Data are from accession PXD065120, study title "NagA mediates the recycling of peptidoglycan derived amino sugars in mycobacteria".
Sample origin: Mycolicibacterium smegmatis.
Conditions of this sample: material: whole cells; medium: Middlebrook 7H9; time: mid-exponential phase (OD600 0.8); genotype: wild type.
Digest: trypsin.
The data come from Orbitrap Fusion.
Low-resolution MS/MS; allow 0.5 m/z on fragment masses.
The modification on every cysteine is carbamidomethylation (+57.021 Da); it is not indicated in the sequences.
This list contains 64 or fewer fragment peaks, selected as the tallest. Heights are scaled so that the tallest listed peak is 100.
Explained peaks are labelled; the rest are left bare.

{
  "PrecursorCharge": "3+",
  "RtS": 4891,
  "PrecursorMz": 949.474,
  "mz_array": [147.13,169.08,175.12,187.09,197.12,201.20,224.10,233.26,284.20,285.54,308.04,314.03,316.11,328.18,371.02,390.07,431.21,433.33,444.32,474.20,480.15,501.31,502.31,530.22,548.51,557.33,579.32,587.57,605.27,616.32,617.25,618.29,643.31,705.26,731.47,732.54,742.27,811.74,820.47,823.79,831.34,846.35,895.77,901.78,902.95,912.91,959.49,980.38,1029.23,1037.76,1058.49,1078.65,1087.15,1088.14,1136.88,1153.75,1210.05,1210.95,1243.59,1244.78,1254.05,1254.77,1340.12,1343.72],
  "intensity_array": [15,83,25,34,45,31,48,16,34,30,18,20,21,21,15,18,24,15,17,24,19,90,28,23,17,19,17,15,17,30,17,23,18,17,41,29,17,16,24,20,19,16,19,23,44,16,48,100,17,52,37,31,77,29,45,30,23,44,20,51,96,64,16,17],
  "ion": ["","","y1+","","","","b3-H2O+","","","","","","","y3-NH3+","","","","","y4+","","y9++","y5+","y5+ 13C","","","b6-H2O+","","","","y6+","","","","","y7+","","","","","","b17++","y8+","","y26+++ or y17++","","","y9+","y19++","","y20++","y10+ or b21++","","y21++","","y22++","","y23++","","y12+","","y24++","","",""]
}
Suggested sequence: GSPVSFVVDGVHAHDVGQVLDDDGVAVR (99%)
PTMs: none; Elemental formula: C123H192N36O42; Theoretical neutral mass: 2845.3995 Da; Explained intensity: 45%; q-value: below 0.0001; Protein: Cysteine desulfurase (csd, I7FDC2); Protein positions: 340-367; Precursor neutral mass: 2845.400 Da; Stretches of unproven order: G1-V4, G10-V16, Q18-V19, V25-V27